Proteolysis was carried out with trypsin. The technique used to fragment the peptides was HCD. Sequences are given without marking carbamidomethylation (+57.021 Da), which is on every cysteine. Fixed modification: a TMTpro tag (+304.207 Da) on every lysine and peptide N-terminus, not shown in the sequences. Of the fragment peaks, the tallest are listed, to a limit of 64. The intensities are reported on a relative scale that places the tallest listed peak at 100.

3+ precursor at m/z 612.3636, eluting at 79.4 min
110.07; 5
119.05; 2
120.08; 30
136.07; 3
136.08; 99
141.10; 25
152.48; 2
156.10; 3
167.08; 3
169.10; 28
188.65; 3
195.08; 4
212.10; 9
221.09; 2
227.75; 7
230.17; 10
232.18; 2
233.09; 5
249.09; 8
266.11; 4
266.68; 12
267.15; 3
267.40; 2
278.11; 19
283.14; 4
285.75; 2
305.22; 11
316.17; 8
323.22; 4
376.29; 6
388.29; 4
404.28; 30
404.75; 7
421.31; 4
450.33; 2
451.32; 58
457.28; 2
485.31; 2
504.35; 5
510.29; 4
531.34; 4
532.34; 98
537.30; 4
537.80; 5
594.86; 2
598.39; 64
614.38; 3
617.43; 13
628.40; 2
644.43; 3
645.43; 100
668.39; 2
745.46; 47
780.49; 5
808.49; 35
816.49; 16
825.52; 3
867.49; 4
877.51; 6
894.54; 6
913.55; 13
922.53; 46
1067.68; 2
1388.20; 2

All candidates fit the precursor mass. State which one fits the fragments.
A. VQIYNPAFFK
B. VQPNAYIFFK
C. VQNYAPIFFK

The answer is A, VQIYNPAFFK.

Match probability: 99%
Peak labels: 645.43: b3 | 136.08: imm(Y) | 532.34: b2 | 598.39: y2 | 451.32: y1 | 745.46: y3 | 922.53: b5 | 808.49: b4 | 120.08: imm(F) | 404.28: b1 | 169.10: int(PA) | 141.10: int(PA-CO) | 278.11: int(YN) | 816.49: y4 | 617.43: a3 | 913.55: y5 | 305.22: cleaved tag | 212.10: int(NP) | 316.17: int(PAF) | 376.29: a1 | 894.54: a5 | 504.35: a2 | 780.49: a4 | 283.14: int(NPA) | 628.40: b3-NH3 | 457.28: y5++